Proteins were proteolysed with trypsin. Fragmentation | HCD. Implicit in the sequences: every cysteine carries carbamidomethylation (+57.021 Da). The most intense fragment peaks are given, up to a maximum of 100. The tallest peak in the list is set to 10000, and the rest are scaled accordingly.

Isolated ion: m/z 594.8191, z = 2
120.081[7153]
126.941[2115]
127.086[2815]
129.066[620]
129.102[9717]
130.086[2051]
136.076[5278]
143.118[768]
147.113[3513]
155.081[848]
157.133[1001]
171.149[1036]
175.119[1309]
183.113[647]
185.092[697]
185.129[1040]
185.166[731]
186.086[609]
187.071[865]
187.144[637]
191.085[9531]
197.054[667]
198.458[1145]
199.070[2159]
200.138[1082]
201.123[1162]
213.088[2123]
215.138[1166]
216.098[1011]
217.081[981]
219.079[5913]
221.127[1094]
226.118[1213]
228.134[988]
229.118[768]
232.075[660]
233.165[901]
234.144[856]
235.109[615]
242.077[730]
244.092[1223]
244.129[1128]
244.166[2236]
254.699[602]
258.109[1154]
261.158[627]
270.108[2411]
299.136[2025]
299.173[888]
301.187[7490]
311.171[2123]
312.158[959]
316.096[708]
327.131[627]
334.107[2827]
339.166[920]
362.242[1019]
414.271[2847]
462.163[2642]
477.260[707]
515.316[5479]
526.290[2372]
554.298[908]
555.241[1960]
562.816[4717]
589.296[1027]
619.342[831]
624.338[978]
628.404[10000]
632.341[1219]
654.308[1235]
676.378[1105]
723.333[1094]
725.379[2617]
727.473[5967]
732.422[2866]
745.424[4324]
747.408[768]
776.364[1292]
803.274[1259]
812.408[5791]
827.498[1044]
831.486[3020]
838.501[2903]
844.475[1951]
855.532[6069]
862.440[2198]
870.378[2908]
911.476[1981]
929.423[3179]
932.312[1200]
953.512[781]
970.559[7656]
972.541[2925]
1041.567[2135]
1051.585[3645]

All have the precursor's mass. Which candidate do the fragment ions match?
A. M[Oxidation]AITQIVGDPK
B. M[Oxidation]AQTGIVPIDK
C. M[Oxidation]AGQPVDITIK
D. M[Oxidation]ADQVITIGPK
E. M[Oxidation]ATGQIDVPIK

Candidate D. Compare the matched b and y ions: 4 for A, 3 for B, 4 for C, 12 for D and 4 for E.

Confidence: 99%
Peak annotations: 129.10 [y1-H2O] | 130.09 [y1-NH3] | 147.11 [y1] | 155.08 [b2-CH4SO] | 191.09 [a2] | 219.08 [b2] | 244.17 [y2] | 270.11 [b3-CH4SO] | 301.19 [y3] | 316.10 [b3-H2O] | 334.11 [b3] | 414.27 [y4] | 462.16 [b4] | 515.32 [y5] | 562.82 [precursor-CH4SO^2] | 628.40 [y6] | 727.47 [y7] | 838.50 [y8-NH3] | 855.53 [y8] | 970.56 [y9]